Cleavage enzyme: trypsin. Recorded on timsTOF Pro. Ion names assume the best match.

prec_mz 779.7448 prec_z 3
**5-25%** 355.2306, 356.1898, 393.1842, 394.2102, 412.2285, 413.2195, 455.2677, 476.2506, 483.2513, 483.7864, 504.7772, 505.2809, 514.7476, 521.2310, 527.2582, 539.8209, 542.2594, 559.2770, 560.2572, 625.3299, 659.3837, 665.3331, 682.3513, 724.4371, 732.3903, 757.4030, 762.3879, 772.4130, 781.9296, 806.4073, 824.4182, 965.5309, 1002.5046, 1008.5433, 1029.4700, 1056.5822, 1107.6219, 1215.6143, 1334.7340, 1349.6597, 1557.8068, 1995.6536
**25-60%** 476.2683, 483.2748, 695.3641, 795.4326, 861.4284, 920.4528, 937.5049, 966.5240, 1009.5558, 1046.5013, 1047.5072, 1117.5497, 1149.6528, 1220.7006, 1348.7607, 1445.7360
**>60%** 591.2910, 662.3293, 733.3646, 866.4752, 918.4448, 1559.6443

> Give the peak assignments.
476.27 y4; 591.29 y5 +N[Deamidated]; 662.33 y6 +A; 733.36 y7 +A; 861.43 y8 +Q; 918.44 y9 +G; 1046.50 y10 +Q; 1117.55 y11 +A; 559.28 y11++; 757.40 y15++; 732.39 y22+++; 625.33 b7; 824.42 b9 +AQ; 937.50 b10 +I; 1008.54 b11 +A; 1107.62 b12 +V; 1220.70 b13 +L; 1029.47 y10-NH3; 394.21 b5-H2O; 806.41 b9-H2O; 355.23 int. AVLA; 356.19 int. ANVA

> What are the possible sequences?
AAPTANVAQIAVLAQGQAAN[Deamidated]GLMR
Match confidence: very strong, 98%